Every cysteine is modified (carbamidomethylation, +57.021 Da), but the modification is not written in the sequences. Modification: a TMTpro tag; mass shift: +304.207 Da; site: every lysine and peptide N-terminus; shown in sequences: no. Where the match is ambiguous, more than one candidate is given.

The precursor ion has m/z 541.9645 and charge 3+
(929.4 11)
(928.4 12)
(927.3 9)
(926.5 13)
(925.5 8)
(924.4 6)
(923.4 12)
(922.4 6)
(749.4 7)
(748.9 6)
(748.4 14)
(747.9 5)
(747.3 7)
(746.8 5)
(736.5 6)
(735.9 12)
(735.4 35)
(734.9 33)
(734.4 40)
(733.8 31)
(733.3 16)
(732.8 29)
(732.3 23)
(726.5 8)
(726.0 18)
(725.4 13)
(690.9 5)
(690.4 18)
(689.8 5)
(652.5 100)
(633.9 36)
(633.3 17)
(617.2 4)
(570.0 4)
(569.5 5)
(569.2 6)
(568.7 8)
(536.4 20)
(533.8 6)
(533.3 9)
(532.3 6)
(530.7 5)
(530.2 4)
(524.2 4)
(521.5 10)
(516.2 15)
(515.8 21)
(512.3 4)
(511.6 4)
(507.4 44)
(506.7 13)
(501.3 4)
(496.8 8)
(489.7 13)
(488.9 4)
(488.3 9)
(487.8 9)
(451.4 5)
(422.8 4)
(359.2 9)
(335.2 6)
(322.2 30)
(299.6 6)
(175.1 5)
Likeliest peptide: RGPAASYEELAR 90%
Molecular formula: C64[13C]7H115N19[15N]2O22 | Theoretical neutral mass: 1622.8701 Da | Backbone bonds with an ion: 6 of 11 | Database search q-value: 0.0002 | Neutral mass: 1622.872 Da | Order not shown by the fragments: R1-S6
Peak annotations: 690.4 [b(10)^2], 633.3 [b(9)^2], 725.4 [b(11)^2], 359.2 [y(3)], 488.3 [y(4)], 568.7 [b(8)^2], 175.1 [y(1)], 617.2 [y(5)], 501.3 [b(2)-NH3], 422.8 [b(6)^2]

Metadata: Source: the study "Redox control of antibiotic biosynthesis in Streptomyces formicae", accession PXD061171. Organism(s): Streptomyces formicae. Sample details: material: whole-cell biomass; medium: SFM agar; time: 5 days growth. The protease used was trypsin. Data were collected with CID fragmentation on Orbitrap Eclipse. MS2 resolution: low (0.5 m/z tolerance).